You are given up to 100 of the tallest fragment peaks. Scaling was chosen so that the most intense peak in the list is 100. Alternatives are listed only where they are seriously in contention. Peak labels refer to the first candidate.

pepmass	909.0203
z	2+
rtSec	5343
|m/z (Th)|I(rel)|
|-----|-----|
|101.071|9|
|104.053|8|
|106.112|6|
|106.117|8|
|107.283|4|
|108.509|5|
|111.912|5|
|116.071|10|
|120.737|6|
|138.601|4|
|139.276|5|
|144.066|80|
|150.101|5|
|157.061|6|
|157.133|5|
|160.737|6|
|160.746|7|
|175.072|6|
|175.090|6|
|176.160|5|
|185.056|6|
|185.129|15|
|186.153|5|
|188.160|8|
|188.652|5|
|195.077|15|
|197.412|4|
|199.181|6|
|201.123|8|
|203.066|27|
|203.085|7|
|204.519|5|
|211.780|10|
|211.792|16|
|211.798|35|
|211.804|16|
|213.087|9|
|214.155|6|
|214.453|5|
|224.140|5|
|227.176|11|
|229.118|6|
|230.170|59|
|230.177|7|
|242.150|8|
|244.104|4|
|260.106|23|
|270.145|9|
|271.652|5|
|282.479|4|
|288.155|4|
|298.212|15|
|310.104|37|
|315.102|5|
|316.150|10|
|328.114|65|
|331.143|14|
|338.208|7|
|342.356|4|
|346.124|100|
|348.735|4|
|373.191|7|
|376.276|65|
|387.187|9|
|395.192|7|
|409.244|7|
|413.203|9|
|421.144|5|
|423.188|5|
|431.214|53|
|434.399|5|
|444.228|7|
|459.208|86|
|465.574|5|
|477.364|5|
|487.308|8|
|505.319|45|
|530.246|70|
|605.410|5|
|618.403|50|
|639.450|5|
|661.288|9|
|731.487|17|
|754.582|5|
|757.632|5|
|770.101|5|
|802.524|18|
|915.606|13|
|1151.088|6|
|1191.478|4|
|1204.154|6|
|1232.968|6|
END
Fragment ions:
* 376.276 = y1 +K[+229.1629]
* 505.319 = y2 +E
* 618.403 = y3 +L
* 731.487 = y4 +I
* 802.524 = y5 +A
* 915.606 = y6 +I
* 144.066 = b1 +[+42.0106]-T
* 346.124 = b3 +SD
* 459.208 = b4 +I
* 530.246 = b5 +A
* 661.288 = b6 +M
* 487.308 = y2-H2O
* 213.087 = b2-H2O
* 328.114 = b3-H2O
* 116.071 = a1
* 431.214 = a4
* 157.133 = IA-CO internal
* 175.072 = SD-CO internal
* 175.090 = AM-CO internal
* 185.056 = SD-H2O internal
* 185.129 = IA internal
* 199.181 = LI-CO internal
* 201.123 = DI-CO internal
* 203.066 = SD internal
* 203.085 = AM internal
* 214.155 = QL-CO internal
* 227.176 = LI internal
* 229.118 = DI internal
* 242.150 = QL internal
* 260.106 = MQ internal
* 298.212 = LIA internal
* 316.150 = SDI internal
* 331.143 = AMQ internal
* 373.191 = MQL internal
* 387.187 = SDIA internal
* 444.228 = IAMQ internal
* 101.071 = imm. Q
* 104.053 = imm. M
* 230.170 = intact tag
Peptide call: [+42.0106]-TSDIAMQLIAILEK[+229.1629]
Match probability: 0.99
Modified residues: acetylation on the N-terminus and a TMT 6/10/11-plex tag on K14 | Chemical formula: C78[13C]4H142N17[15N]O25S | Calculated mass: 1816.0219 Da | Mass error: +2.3 ppm | Matched intensity: 72% | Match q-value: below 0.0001 | Stretches of unproven order: S2-D3, Q7-L8

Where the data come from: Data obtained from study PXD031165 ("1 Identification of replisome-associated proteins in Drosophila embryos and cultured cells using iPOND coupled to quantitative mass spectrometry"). Sample species: Drosophila melanogaster. iPOND (isolation of proteins on nascent DNA) coupled to TMT quantitative proteomics was used to identify replication fork-associated proteins in post-MZT Drosophila embryos and cultured S2 cells. EdU pulse-labelled samples were compared with thymidine chase controls across biological replicates multiplexed in one TMT experiment per system. The digesting enzyme was trypsin. Precursor fragmentation: HCD.